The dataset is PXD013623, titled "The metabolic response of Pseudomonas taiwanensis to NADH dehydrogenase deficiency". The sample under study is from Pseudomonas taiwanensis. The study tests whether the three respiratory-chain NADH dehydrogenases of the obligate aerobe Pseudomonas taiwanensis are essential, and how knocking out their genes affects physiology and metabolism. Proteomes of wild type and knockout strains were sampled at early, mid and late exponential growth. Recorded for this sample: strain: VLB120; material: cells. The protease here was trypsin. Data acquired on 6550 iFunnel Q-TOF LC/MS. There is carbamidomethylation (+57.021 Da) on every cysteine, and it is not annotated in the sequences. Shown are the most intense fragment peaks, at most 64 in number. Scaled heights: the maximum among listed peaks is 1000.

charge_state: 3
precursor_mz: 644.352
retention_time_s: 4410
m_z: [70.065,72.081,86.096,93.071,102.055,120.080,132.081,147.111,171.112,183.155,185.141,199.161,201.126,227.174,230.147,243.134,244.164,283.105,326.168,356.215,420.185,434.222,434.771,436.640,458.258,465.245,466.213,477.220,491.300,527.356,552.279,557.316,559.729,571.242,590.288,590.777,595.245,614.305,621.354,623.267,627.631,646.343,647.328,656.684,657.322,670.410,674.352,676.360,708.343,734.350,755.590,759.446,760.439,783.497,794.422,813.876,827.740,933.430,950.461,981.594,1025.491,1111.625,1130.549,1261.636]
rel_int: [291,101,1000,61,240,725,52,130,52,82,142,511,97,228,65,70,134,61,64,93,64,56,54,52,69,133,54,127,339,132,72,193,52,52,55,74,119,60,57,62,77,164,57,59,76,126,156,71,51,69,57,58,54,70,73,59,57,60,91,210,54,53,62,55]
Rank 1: LIEGNFFEPTILVDVPK
ID confidence: low, 60%
Other possibilities: IIEGNFFEPTILVDVPK, very low, 35%
These differ only by I and L, which have the same mass.
Peak annotations (first sequence): {"Imm-P": 70.065, "Imm-V": 72.081, "Imm-L/I": 86.096, "Imm-E": 102.055, "Imm-F": 120.080, "y(1)": 147.111, "b(2)": 227.174, "internal IE": 243.134, "y(2)": 244.164, "b(3)": 356.215, "y(4)": 458.258, "y(9)²⁺": 491.300, "b(6)-NH3": 657.322, "y(6)": 670.410, "b(6)": 674.352, "y(7)": 783.497, "b(8)-NH3": 933.430, "b(8)": 950.461, "y(9)": 981.594, "b(10)-H2O": 1130.549, "b(11)": 1261.636}